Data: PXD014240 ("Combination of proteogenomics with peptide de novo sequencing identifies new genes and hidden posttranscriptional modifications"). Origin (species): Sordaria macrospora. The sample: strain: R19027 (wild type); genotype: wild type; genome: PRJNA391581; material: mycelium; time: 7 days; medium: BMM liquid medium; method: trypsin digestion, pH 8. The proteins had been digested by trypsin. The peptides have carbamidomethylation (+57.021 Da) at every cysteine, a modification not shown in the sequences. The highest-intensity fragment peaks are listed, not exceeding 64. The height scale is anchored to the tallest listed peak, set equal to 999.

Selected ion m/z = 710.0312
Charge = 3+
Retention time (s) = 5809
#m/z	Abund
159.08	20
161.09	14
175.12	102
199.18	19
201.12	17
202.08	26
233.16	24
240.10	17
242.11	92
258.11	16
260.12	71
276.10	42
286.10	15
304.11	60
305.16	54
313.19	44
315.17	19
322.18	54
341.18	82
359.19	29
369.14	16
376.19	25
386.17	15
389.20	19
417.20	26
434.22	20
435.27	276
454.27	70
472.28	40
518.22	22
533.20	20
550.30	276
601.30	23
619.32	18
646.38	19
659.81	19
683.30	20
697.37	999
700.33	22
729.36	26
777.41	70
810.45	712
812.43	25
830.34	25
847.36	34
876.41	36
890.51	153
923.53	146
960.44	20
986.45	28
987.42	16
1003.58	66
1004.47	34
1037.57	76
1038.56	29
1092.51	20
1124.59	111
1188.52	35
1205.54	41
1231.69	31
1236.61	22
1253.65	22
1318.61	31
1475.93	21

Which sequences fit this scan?
TGTVLM[+15.9949]QEQSNLLFDIFR
ID confidence: secure

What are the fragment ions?
| m/z | ion |
|---|---|
| 159.08 | b(2) |
| 175.12 | y(1) |
| 201.12 | internal TV |
| 202.08 | internal SN |
| 240.10 | internal QE-H2O |
| 242.11 | b(3)-H2O |
| 258.11 | internal QE |
| 260.12 | b(3) |
| 276.10 | internal M[+15.9949]Q |
| 305.16 | y(2)-NH3 |
| 315.17 | internal SNL |
| 322.18 | y(2) |
| 341.18 | b(4)-H2O |
| 359.19 | b(4) |
| 376.19 | internal LFD |
| 386.17 | internal QEQ |
| 435.27 | y(3) |
| 454.27 | b(5)-H2O |
| 472.28 | b(5) |
| 518.22 | internal LM[+15.9949]QE |
| 533.20 | internal M[+15.9949]QEQ |
| 550.30 | y(4) |
| 601.30 | b(6)-H2O |
| 619.32 | b(6) |
| 697.37 | y(5) |
| 729.36 | b(7)-H2O |
| 810.45 | y(6) |
| 876.41 | b(8) |
| 923.53 | y(7) |
| 986.45 | b(9)-H2O |
| 1004.47 | b(9) |
| 1037.57 | y(8) |
| 1188.52 | b(11)-NH3 |
| 1205.54 | b(11) |
Probable second peptide in the scan: TSDLILMVLDATK (2+, m/z 710.39): b(3) 304.11, b(4) 417.20, y(4) 434.22, y(7) 777.41, y(9) 1003.58